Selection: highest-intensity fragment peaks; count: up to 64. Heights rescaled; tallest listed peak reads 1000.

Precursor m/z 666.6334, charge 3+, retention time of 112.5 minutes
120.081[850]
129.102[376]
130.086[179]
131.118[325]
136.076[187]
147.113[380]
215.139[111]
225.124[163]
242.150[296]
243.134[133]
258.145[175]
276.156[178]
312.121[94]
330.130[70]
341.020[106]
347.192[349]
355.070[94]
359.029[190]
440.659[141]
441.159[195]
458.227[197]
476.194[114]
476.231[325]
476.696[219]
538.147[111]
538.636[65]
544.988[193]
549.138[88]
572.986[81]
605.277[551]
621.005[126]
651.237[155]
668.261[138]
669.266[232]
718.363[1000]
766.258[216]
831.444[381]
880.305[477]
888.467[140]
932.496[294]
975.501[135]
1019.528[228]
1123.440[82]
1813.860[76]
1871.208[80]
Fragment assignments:
mz,ion
129.102,y1-H2O
130.086,y1-NH3
147.113,y1
215.139,int(TL)
225.124,b2-NH3
242.150,b2
243.134,int(LE)
258.145,y2-H2O
276.156,y2
312.121,int(EEA-H2O)
330.130,int(EEA)
347.192,y3
458.227,y4-H2O
476.231,y4
538.147,b4
605.277,y5
651.237,b5
718.363,y6
766.258,b6
831.444,y7
880.305,b7
932.496,y8
1019.528,y9
Possible identities:
- LQNELDNVSTLLEEAEK, carrying an iron(III) ion in place of three protons (+52.911 Da) at an undetermined site (0.90)
Source protein: Myosin-10 (MYH10, P35580) | Species: Homo sapiens | Observed mass: 1996.878 Da

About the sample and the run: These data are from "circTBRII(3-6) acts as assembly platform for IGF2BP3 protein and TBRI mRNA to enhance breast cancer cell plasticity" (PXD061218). The sample is from Homo sapiens. Recorded for this sample: strain: MDA-MB-231; material: cell lysate; extract: RNA pull-down with biotinylated antisense probe, on-bead tryptic digest. Cleavage enzyme: trypsin. The spectra come from Orbitrap Exploris 480, and fragmentation was by HCD.